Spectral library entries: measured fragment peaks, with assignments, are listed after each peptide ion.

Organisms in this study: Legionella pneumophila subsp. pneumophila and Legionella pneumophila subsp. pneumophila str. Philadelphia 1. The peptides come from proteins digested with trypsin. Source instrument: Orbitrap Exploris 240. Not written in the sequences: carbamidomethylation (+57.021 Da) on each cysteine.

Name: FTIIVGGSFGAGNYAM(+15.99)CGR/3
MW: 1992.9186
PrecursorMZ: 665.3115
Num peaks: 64
120.081 51 F immonium
136.076 35 Y immonium
173.128 9
175.119 6 y1
176.107 7
183.149 4
185.165 6
199.180 8
211.144 5
213.160 4
215.102 15
215.139 4
217.081 7
221.128 11 a2
227.175 6
231.113 15 b2-H2O
232.140 6 y2
245.076 4
249.124 13 b2
272.125 4
272.171 13
279.096 4
298.139 40
308.197 10
314.097 4
316.150 30
332.108 9
344.197 26 b3-H2O
362.207 10 b3
369.215 8
387.222 4
392.171 9 y3
397.208 9
406.180 4
443.266 6
447.296 5 a4
471.263 6
475.206 5 y4-CH4SO
475.291 6 b4
489.230 5
537.225 5
539.206 15 y4
546.246 14 y5-CH4SO
566.263 5
586.287 19
608.265 6
610.246 26 y5
673.317 4
709.308 9 y6-CH4SO
773.307 12 y6
802.354 7
820.336 15
823.350 5 y7-CH4SO
845.400 5
880.371 11 y8-CH4SO
887.354 6 y7
899.378 7
917.388 100
927.345 4 y8-NH3
944.372 14 y8
951.406 4 y9-CH4SO
1008.431 8 y10-CH4SO
1015.412 4 y9
1072.432 11 y10
Reliability: secure, 99%

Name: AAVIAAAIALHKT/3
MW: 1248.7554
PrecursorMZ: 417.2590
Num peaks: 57
129.102 8
131.081 5
136.097 4
143.081 100 b2
143.117 21 int. AV-CO
157.133 48 int. IA-CO
169.097 5
171.113 11 int. AV
185.129 49 int. IA
185.164 82 int. VI-CO
197.128 16
202.452 4
213.160 37 int. VI
214.118 17 int. AAA
242.150 31 b3
248.160 20 y2
251.150 13 int. LH
256.165 23 int. IAA
266.161 53 int. HK
284.198 19 int. AVI
285.156 6
285.194 5
299.208 11
313.188 8
322.188 13 int. ALH
327.201 22 int. IAAA
341.717 8 y6(2+)
355.234 9 b4
377.235 14 y7(2+)
385.219 48 y3
398.240 14
407.273 4
412.753 10 y8(2+)
426.269 8 b5
435.270 4 int. IALH
440.290 5
448.271 12 y9(2+)
450.282 13 int. ALHK
498.304 17 y4
503.287 5
504.815 8 y10(2+)
506.311 6
549.348 6
551.331 8 y5-H2O
563.373 7
569.341 43 y5
577.350 6
634.407 7
648.378 12
682.423 24 y6
705.437 10
753.466 28 y7
754.459 9
776.479 12
824.497 34 y8
877.526 5 y9-H2O
895.531 48 y9
Reliability: secure, 99%

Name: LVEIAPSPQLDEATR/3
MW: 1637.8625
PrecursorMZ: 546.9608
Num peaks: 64
120.081 6
129.102 13
136.075 8
141.102 6
143.118 38
157.097 14 int. PS-CO
157.133 5 int. IA-CO
159.092 7
167.081 9 int. PS-H2O
171.113 15
175.119 19 y1
185.093 15 int. PS
185.129 7 int. IA
185.165 100 a2
186.127 7
197.128 7
198.124 12 int. PQ-CO
204.135 7
213.160 53 b2
214.141 6
215.139 23 int. EI-CO
226.118 51 int. PQ
229.118 13 int. VE
233.165 7
243.133 14 int. EI
256.130 8 int. APS
259.141 5 y2-NH3
276.166 20 y2
296.160 6 int. EIA-H2O
314.171 9 int. EIA
317.217 6
339.203 6 int. PQL
342.202 47 b3
347.203 20 y3
407.706 5 y7-H2O(2+)
410.203 11 int. PSPQ
413.239 22 int. VEIA
427.295 5
430.303 5
454.231 7 int. PQLD
455.289 13 b4
456.724 28 y8-NH3(2+)
465.237 77 y8(2+)
476.245 40 y4
508.754 7 y9(2+)
526.325 23 b5
529.208 10
557.281 14 y10(2+)
591.272 80 y5
592.800 7 y11(2+)
704.357 96 y6
710.407 7 b7
798.348 10
815.388 27 y7-NH3
818.365 11
832.414 37 y7
867.569 10
929.468 48 y8
1016.494 14 y9
1026.488 7
1095.536 5 y10-H2O
1096.535 6 y10-NH3
1113.553 27 y10
1184.584 8 y11
Reliability: secure, 99%

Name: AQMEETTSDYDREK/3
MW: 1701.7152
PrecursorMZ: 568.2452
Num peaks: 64
129.102 12 y1-H2O
130.086 7 y1-NH3
133.061 11
136.075 8 Y immonium
147.113 11 y1
155.081 10
166.049 28
167.081 19
172.108 9 a2
183.076 66 b2-NH3
185.092 9 int. TT-H2O
188.074 9
195.077 6
200.103 100 b2
203.103 7 int. TT
213.087 11 int. ET-H2O
215.084 8
231.096 12 int. ET
233.095 35 int. ME-CO
241.081 7 int. EE-H2O
243.079 7 int. ME-H2O
259.092 17 int. EE
261.090 45 int. ME
342.129 10 int. EET-H2O
355.678 10 y5(2+)
360.141 5 int. EET
372.121 9 int. MEE-H2O
390.133 18 int. MEE
432.256 20 y3
456.707 9 y7(2+)
473.170 5
491.178 5 int. MEET
507.230 12 y8(2+)
538.563 10
547.284 14 y4
556.897 6
557.753 21 y9(2+)
613.269 16 y10-H2O(2+)
622.273 18 y10(2+)
668.783 9
677.791 20 y11-H2O(2+)
686.794 25 y11(2+)
710.346 45 y5
734.308 6
743.313 5 y12-H2O(2+)
752.316 43 y12(2+)
784.315 5
807.359 7 y6-H2O
807.835 19 y13-NH3(2+)
825.374 34 y6
885.360 5
894.400 7 y7-H2O
895.392 5
912.405 58 y7
995.440 6 y8-H2O
1013.452 51 y8
1015.470 6
1096.496 6 y9-H2O
1097.477 5 y9-NH3
1114.502 43 y9
1225.524 8 y10-H2O
1226.509 6 y10-NH3
1243.544 25 y10
1372.590 6 y11
Reliability: secure, 99%

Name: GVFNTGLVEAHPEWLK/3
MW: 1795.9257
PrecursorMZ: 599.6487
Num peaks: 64
120.081 100 F immonium
129.102 96 a2
130.086 7 y1-NH3
147.113 16 y1
157.098 17 b2
159.092 3 W immonium
188.103 5 int. NT-CO
209.102 2 int. AH
216.097 11 int. NT
227.103 3 int. PE
245.092 5
255.109 2 int. NTG-H2O
260.197 5 y2
262.118 18 int. FN
272.161 7 int. TGL
273.121 5 int. NTG
304.164 3 b3
341.190 2
373.188 2
386.203 5 int. NTGL
413.182 6 int. PEW
440.736 3 y7(2+)
446.277 8 y3
488.249 3
505.266 3 y8(2+)
526.266 4 int. PEWL
535.939 3
554.792 10 y9(2+)
575.313 4 y4
607.322 3
611.337 4 y10(2+)
639.845 13 y11(2+)
672.370 40 y5
672.511 3
681.360 3 y12-H2O(2+)
681.864 5 y12-NH3(2+)
690.371 9 y12(2+)
690.869 11 y12(2+) M+1
695.364 3
708.367 3
738.883 7 y13-NH3(2+)
739.374 4
747.388 5 y13(2+)
791.414 4 y6-H2O
809.431 10 y6
810.423 4
812.414 3 y14-NH3(2+)
820.919 3 y14(2+)
822.411 3
880.461 10 y7
881.478 6
882.469 4
962.480 4
991.497 4 y8-H2O
1009.504 22 y8
1011.531 3
1019.501 3
1108.577 18 y9
1120.551 2
1221.653 3 y10
1234.632 2
1278.683 7 y11
1279.703 5
1380.724 3
Reliability: secure, 99%

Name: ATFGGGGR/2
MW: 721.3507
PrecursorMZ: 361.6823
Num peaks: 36
120.081 93 F immonium
127.087 8
128.740 1
145.097 33 a2
145.111 2
155.082 6 b2-H2O
158.093 5 y1-NH3
173.092 18 b2
175.119 6 y1
177.102 4 int. FG-CO
203.118 2
205.097 6 int. FG
215.082 2
215.115 2 y2-NH3
221.128 18 int. TF-CO
231.113 4 int. TF-H2O
249.124 3 int. TF
272.135 4 y3-NH3
275.641 5 y6(2+)
289.162 4 y3
302.148 2 b3-H2O
309.143 2
311.147 1
322.146 1
329.159 3 y4-NH3
346.183 22 y4
368.169 1
369.149 2
386.179 5 y5-NH3
395.251 1
403.204 100 y5
516.224 2
533.245 4 y6-NH3
550.272 67 y6
651.320 3 y7
661.305 2
Reliability: secure, 99%